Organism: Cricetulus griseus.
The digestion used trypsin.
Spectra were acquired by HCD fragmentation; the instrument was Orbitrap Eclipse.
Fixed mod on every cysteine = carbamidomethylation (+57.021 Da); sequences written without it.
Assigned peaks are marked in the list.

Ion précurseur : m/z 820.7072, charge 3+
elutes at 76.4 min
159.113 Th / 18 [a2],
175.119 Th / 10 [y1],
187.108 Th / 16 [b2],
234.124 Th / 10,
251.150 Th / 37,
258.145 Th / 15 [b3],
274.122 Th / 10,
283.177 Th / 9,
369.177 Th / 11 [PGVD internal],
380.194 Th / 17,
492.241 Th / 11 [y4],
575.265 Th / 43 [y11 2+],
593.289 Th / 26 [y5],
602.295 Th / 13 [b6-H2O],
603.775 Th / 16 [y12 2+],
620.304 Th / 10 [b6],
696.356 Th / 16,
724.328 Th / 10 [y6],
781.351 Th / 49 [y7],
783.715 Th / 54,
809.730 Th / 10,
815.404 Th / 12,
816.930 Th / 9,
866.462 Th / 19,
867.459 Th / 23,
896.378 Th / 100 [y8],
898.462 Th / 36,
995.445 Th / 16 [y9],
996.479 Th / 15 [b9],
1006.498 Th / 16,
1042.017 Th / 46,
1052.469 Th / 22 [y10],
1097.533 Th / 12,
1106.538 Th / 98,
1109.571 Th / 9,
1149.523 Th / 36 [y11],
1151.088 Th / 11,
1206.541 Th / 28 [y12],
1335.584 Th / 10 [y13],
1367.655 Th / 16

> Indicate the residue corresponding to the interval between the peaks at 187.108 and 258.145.
The interval measures 71.037 and matches alanine (A), residue mass 71.037.

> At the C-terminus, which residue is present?
Residue: arginine (R).

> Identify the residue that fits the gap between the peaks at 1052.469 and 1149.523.
The spacing of 97.054 matches proline (P), whose residue mass is 97.053.

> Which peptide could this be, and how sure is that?
SVASQFFTQEEGPGVDGMTTSER (confidence 99%)

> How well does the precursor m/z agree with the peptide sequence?
The calculated m/z is 820.7043, so the error is +3.5 ppm.

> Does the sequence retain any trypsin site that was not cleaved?
No missed cleavages.